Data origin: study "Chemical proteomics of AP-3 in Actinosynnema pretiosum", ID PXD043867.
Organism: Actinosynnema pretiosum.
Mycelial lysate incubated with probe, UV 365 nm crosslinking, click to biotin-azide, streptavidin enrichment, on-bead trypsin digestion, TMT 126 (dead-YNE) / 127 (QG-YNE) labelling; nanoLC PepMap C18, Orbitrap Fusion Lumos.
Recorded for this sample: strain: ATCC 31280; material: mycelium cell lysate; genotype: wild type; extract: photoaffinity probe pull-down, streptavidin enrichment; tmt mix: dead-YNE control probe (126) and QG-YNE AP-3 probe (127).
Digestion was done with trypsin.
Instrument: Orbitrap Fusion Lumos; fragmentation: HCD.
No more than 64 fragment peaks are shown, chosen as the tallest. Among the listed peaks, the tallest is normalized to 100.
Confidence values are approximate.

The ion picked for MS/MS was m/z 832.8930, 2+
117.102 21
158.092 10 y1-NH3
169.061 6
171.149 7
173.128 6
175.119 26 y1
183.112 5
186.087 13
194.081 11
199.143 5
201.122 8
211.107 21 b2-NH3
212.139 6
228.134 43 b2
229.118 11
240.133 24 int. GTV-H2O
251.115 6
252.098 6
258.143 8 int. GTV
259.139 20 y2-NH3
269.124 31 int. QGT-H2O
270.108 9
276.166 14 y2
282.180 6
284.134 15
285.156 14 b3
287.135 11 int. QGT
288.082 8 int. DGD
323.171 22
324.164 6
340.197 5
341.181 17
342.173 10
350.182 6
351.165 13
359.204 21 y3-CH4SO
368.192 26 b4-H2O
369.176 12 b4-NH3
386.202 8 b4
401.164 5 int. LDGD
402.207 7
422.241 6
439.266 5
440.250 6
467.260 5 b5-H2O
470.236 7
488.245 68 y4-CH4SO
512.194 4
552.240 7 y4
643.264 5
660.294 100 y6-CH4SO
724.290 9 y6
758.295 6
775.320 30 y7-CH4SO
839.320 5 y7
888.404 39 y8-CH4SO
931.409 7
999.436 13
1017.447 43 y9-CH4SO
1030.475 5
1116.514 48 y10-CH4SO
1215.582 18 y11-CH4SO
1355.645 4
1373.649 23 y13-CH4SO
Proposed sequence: VQGTVVELDGDEM(ox)TR
Conf.: secure, 99%
Mods: oxidation on M13
Chemical formula: C67H113N19O28S
Matched intensity: 70%
Backbone bonds with an ion: 8 of 14
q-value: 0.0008
Protein match: Isocitrate dehydrogenase [NADP] (KCV87_23585, A0AA45L3U5)
Stretches of unproven order: V1-Q2, V5-L8, G10-D11, E12-M13